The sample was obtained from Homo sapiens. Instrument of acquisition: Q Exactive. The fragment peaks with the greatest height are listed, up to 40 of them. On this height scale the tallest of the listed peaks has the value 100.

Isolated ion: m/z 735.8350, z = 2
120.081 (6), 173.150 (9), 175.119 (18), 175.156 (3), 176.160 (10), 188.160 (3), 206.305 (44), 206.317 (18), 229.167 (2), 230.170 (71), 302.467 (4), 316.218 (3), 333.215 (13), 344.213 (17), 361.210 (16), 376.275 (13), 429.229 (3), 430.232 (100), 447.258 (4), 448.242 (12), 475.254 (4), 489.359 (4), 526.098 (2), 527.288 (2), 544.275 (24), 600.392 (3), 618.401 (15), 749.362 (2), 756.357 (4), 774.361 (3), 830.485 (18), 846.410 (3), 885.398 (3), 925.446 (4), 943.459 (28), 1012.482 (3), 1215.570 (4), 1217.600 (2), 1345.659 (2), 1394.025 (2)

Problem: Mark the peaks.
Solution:
  175.119 y1
  749.362 y7
  846.410 y8
  943.459 y9
  361.210 b1
  925.446 y9-H2O
  430.232 b2-H3PO4
  527.288 b3-H3PO4
  333.215 a1
  120.081 imm F
  230.170 intact tag

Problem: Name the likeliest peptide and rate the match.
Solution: (tmt)-MS(ph)PPPSGFGER, 99%

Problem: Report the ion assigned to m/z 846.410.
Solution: The annotation at m/z 846.410 is y8, which stands for the last 8 residues (PPSGFGER), charge 1+.